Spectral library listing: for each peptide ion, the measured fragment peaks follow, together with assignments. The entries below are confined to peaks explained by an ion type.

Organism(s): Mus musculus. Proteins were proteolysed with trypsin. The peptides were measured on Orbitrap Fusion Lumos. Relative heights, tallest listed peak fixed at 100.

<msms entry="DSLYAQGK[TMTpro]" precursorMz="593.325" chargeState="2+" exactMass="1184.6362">
<masses>136.076 173.128 175.071 185.056 200.103 201.123 203.066 207.113 235.108 249.160 277.155 288.156 298.140 305.215 316.151 451.219 451.320 479.214 508.342 618.390 619.374 636.401 690.412 707.438 870.500</masses>
<heights>40 3 6 6 4 2 17 12 9 9 6 5 66 23 20 2 36 4 100 18 26 32 3 22 3</heights>
<assignment>"imm. Y" "internal-SL-CO" "a2" "b2-H2O" "internal-AQ" "internal-SL" "b2" "internal-YA-CO" "internal-YA" "internal-LY-CO" "internal-LY" "a3" "b3-H2O" "cleaved tag" "b3" "a4" "y1" "b4" "y2" "y3-H2O" "y3-NH3" "y3" "y4-NH3" "y4" "y5"</assignment>
</msms>
Est. probability: 0.99

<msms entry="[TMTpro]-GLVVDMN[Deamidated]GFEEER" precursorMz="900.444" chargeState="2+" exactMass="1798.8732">
<masses>112.087 120.081 158.092 175.119 177.102 205.097 241.082 259.092 277.118 287.135 304.161 305.214 320.124 334.140 334.241 362.236 415.194 416.177 433.204 447.325 475.320 545.221 546.392 562.247 574.388 673.456 709.315 749.309 766.336 788.482 863.352 864.336 881.361 919.522 994.390 995.376 1012.402 1034.549 1091.568 1127.428 1226.497 1325.562 1438.645</masses>
<heights>2 7 5 21 4 4 3 3 2 3 17 5 2 2 2 12 1 2 8 6 13 2 3 2 11 5 2 5 100 12 5 5 13 2 2 2 32 3 1 3 2 2 1</heights>
<assignment>"imm. R-NH3" "imm. F" "y1-NH3" "y1" "internal-GF-CO" "internal-GF" "internal-EE-H2O" "internal-EE" "internal-FE" "y2-NH3" "y2" "cleaved tag" "internal-N[Deamidated]GF" "internal-GFE" "a1" "b1" "y3-H2O" "y3-NH3" "y3" "a2" "b2" "y4-NH3" "a3" "y4" "b3" "b4" "y5" "y6-NH3" "y6" "b5" "y7-H2O" "y7-NH3" "y7" "b6" "y8-H2O" "y8-NH3" "y8" "b7" "b8" "y9" "y10" "y11" "y12"</assignment>
</msms>
Est. probability: 0.99

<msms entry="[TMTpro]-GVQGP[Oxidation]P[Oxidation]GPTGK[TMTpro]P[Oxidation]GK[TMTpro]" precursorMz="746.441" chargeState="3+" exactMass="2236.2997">
<masses>305.214 362.235 433.308 451.319 461.303 490.330 508.341 561.367 589.362 621.388 646.383 654.908 683.419 688.431 739.943 858.497 929.498 1127.599 1308.806 1365.829 1478.875 1616.921 1758.981</masses>
<heights>28 38 26 10 40 7 6 9 41 100 38 5 6 5 7 8 14 4 5 5 8 14 8</heights>
<assignment>"cleaved tag" "b1" "a2" "y1" "b2" "y2-H2O" "y2" "a3" "b3" "y3" "b4" "y7^2" "y8^2" "internal-PTGK[TMTpro]" "y9^2" "internal-P[Oxidation]GPTGK[TMTpro]" "b7" "b9" "y7" "y8" "y9" "b11" "y12-H2O"</assignment>
</msms>
Est. probability: 0.90